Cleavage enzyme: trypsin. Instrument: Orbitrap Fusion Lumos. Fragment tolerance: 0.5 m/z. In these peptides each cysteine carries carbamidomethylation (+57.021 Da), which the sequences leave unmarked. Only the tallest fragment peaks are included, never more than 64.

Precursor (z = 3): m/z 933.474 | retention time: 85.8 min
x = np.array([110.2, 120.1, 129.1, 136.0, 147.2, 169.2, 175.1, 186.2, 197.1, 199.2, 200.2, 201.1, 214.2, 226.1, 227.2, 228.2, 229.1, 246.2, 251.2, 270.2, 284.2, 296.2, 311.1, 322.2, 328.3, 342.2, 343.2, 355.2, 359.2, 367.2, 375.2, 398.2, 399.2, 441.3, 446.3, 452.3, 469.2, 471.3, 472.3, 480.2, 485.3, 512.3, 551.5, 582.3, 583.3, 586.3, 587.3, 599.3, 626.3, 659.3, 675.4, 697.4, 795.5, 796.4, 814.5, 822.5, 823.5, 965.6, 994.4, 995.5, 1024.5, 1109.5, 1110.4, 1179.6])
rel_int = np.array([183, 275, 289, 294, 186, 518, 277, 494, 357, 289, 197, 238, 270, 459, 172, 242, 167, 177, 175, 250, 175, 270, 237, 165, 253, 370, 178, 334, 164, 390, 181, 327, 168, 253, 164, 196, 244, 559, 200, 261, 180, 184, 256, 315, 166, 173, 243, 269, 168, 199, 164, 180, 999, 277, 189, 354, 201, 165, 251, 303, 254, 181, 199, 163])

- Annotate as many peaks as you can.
  y1+ 175.1, y2+ 322.2, y3+ 485.3, y4+ 599.3, y6+ 795.5, y6++ 398.2, y8+ 1024.5, b2+ 197.1, b3+ 296.2, b4+ 367.2, b5+ 480.2, b6+ 551.5, b10+ 965.6, b16-H2O++ 822.5, a2+ 169.2, immonium F 120.1, immonium Y 136.0, y6+ M+1 796.4

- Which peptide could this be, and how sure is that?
  PVVALASQQAPQENLDLNDPVNYFR
Est. probability: 99%
Could also be: none

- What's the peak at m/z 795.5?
  m/z 795.5 represents y6+, namely the last 6 residues (PVNYFR), charge 1+.